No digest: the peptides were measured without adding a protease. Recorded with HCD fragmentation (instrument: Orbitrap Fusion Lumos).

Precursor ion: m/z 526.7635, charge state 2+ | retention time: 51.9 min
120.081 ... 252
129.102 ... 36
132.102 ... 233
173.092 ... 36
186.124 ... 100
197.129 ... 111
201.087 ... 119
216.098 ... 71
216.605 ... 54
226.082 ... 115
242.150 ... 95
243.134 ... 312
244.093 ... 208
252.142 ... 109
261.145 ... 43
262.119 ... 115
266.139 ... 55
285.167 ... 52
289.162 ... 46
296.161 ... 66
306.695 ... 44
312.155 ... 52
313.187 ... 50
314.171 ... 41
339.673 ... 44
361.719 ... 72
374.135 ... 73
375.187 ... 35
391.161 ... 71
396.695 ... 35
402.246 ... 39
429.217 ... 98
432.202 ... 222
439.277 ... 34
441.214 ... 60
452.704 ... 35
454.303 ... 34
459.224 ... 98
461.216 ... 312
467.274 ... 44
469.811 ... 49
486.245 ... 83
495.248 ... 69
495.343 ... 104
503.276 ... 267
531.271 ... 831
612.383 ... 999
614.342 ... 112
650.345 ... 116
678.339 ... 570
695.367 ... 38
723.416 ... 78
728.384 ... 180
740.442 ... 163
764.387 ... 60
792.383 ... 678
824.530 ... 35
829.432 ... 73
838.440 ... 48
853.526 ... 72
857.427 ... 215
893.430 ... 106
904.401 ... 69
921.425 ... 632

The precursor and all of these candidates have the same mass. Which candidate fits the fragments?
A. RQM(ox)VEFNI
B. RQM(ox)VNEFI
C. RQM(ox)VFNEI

Answer C: RQM(ox)VFNEI. A count of matched b and y ions gives 7 for A, 7 for B and 13 for C.

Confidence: high
Ions assigned:
m/z 132.102: y1
m/z 261.145: y2
m/z 375.187: y3
m/z 285.167: b2
m/z 432.202: b3
m/z 531.271: b4
m/z 266.139: b4 2+
m/z 678.339: b5
m/z 339.673: b5 2+
m/z 792.383: b6
m/z 396.695: b6 2+
m/z 921.425: b7
m/z 461.216: b7 2+
m/z 243.134: y2-H2O
m/z 467.274: b4-CH4SO
m/z 614.342: b5-CH4SO
m/z 728.384: b6-CH4SO
m/z 857.427: b7-CH4SO
m/z 904.401: b7-NH3
m/z 452.704: b7-NH3 2+
m/z 503.276: a4
m/z 650.345: a5
m/z 764.387: a6
m/z 893.430: a7
m/z 216.098: int(NE-CO)
m/z 226.082: int(NE-H2O)
m/z 244.093: int(NE)
m/z 262.119: int(FN)
m/z 391.161: int(FNE)
m/z 120.081: F immonium